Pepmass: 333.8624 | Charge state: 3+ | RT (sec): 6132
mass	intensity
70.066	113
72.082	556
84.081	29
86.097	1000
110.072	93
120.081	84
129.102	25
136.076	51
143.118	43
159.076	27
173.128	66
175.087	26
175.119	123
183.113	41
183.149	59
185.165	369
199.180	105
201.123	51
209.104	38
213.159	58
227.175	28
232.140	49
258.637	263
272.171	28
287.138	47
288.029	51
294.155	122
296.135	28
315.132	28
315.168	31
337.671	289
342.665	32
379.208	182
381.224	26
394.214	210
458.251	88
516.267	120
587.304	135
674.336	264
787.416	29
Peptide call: VILSAHFGR (prob. 0.99)
Modified residues: none
Molecular formula: C46H74N14O11
Monoisotopic mass: 998.5661 Da
Intensity explained: 86%
Cleavages seen: 7 of 8
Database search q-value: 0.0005
Observed mass: 998.565 Da
Order not fixed by the main ion series: V1-I2
Interpreted peaks: 72.08 imm(V); 86.10 imm(L/I); 110.07 imm(H); 120.08 imm(F); 159.08 SA internal; 173.13 LS-CO internal; 175.12 y1; 183.11 LS-H2O internal; 185.17 a2; 199.18 IL-CO internal; 201.12 LS internal; 209.10 AH internal; 213.16 b2; 227.18 IL internal; 232.14 y2; 258.64 y4++; 294.16 y5++; 296.14 SAH internal; 337.67 y6++; 379.21 y3; 394.21 y7++; 516.27 y4; 587.30 y5; 674.34 y6; 787.42 y7

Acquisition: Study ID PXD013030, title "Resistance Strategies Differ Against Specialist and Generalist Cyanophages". Digestion: trypsin. Spectra were recorded on Q Exactive using HCD fragmentation.